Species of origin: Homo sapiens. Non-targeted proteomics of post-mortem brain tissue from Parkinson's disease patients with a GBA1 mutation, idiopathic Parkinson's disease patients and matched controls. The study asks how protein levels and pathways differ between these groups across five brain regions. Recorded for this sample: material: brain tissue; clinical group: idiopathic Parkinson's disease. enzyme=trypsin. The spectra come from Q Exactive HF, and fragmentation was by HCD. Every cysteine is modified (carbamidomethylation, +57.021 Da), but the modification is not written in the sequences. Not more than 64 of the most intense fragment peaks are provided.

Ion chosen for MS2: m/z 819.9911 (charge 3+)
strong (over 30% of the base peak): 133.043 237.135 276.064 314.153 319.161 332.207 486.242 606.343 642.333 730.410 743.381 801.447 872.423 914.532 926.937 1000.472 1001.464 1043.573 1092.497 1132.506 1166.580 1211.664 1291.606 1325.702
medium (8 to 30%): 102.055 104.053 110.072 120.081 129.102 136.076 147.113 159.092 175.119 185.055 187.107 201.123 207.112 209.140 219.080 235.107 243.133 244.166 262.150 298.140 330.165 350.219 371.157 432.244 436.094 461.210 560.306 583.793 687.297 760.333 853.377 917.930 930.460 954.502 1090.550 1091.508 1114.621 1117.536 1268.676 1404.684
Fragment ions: 102.06 -> E immonium; 104.05 -> M immonium; 110.07 -> H immonium; 133.04 -> a1; 159.09 -> W immonium; 175.12 -> y1; 262.15 -> y2; 276.06 -> b2; 436.09 -> b3; 486.24 -> y4; 642.33 -> y6; 743.38 -> y7; 760.33 -> y14++; 853.38 -> y15++; 872.42 -> y8; 1001.46 -> y9; 1132.51 -> y10
Candidate: CDCTESWGGCIMEETGVSHSR [99%]
Molecular formula: C96H148N30O38S4
Error: +2.5 ppm
Bonds covered: 12 of 20
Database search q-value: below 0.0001
Observed mass: 2456.951 Da
Residues whose order the peaks leave open: C1-D2, T4-S6, G8-I11, G16-V17, S18-H19
Probably mixed in: VSEGGPAEIAGLQIGDK, 2+, precursor 820.93. Ions: 147.11 -> y1; 187.11 -> b2; 319.16 -> y3; 432.24 -> y4; 560.31 -> y5; 730.41 -> y7; 801.45 -> y8; 914.53 -> y9; 1043.57 -> y10; 1211.66 -> y12; 1325.70 -> y14